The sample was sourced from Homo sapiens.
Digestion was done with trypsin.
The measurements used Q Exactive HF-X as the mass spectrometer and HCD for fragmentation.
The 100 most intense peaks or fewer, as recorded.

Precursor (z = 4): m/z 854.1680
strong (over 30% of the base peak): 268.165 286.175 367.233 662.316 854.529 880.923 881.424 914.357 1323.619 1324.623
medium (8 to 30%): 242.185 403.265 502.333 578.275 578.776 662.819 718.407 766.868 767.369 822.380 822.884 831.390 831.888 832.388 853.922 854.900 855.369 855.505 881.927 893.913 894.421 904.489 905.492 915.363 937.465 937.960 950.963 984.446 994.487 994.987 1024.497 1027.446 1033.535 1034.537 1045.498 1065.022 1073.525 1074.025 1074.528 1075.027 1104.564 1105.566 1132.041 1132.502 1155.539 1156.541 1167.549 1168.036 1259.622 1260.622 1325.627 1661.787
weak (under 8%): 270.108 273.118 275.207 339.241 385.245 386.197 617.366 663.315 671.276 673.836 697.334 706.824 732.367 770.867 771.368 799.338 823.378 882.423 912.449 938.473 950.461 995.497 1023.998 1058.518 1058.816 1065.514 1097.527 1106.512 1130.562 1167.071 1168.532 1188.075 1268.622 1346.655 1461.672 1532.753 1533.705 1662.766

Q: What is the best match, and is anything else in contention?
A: LKPGDWSQQDIGTNLVEADNQAEWTDVQKK
Confidence: very strong, 99%

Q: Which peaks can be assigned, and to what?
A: 242.19 = b2 | 270.11 = internal PGD | 273.12 = internal GTN | 275.21 = y2 | 339.24 = b3 | 403.27 = y3 | 502.33 = y4 | 578.28 = b10²⁺ | 578.78 = b10²⁺ M+1 | 617.37 = y5 | 671.28 = internal PGDWSQ | 673.84 = y11²⁺ | 718.41 = y6 | 766.87 = y13²⁺ | 767.37 = y13²⁺ M+1 | 770.87 = b14²⁺ | 771.37 = b14²⁺ M+1 | 822.38 = y14-H2O²⁺ | 822.88 = y14-H2O²⁺ M+1 | 823.38 = y14-H2O²⁺ M+2 | 831.39 = y14²⁺ | 831.89 = y14²⁺ M+1 | 832.39 = y14²⁺ M+2 | 880.92 = y15²⁺ | 881.42 = y15²⁺ M+1 | 881.93 = y15²⁺ M+2 | 882.42 = y15²⁺ M+3 | 904.49 = y7 | 905.49 = y7 M+1 | 912.45 = b8 | 937.47 = y16²⁺ | 937.96 = y16²⁺ M+1 | 994.49 = y17²⁺ | 994.99 = y17²⁺ M+1 | 995.50 = y17²⁺ M+2 | 1033.54 = y8 | 1034.54 = y8 M+1 | 1065.02 = y19-NH3²⁺ | 1073.53 = y19²⁺ | 1074.03 = y19²⁺ M+1 | 1074.53 = y19²⁺ M+2 | 1075.03 = y19²⁺ M+3 | 1104.56 = y9 | 1105.57 = y9 M+1 | 1155.54 = b10 | 1156.54 = b10 M+1 | 1268.62 = b11 | 1346.66 = y11 | 1461.67 = y12 | 1532.75 = y13 | 1661.79 = y14
Apparently also in the isolation window: ALTVPELTQQM[+15.9949]FDAK, charge 2, m/z 854.44; its peaks: 286.18 = b3 | 385.25 = b4 | 984.45 = y8 | 1097.53 = y9 | 1323.62 = y11